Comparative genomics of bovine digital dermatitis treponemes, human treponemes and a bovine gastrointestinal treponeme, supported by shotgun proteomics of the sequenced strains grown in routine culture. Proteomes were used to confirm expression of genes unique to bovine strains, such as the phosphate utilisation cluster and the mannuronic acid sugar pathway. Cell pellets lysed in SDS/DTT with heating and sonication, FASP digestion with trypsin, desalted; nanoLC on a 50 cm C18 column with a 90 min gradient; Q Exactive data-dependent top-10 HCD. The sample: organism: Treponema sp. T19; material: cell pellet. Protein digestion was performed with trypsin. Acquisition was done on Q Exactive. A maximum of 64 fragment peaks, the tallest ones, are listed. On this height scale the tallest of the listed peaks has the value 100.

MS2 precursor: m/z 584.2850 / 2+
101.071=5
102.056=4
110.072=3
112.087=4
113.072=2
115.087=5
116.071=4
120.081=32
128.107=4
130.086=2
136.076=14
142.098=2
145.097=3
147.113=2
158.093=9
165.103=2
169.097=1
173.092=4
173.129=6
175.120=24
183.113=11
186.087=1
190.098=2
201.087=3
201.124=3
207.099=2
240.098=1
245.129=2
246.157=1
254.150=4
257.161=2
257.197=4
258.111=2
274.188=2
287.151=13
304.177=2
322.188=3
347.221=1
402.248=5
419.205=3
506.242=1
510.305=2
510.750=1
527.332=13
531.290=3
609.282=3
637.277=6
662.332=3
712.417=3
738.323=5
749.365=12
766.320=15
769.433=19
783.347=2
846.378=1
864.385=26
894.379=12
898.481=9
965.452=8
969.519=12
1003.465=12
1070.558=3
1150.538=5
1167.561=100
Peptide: FRDSMEQVR, firm
Modified residues: none; Precursor mass error: +4.5 ppm; Explained intensity: 64%; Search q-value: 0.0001; Observed mass: 1166.555 Da
Identified fragments: 101.07 [immonium Q], 102.06 [immonium E], 112.09 [immonium R-17], 120.08 [immonium F], 158.09 [y1-17], 175.12 [y1], 257.16 [y2-17], 274.19 [y2], 287.15 [b2-17], 304.18 [b2], 402.25 [y3], 419.21 [b3], 506.24 [b4], 510.75 [y8^2+], 531.29 [y4], 609.28 [a5], 637.28 [b5], 662.33 [y5], 738.32 [a6], 749.37 [y6], 766.32 [b6], 846.38 [y7-18], 864.39 [y7], 894.38 [b7], 1003.47 [y8-17], 1167.56 [precursor]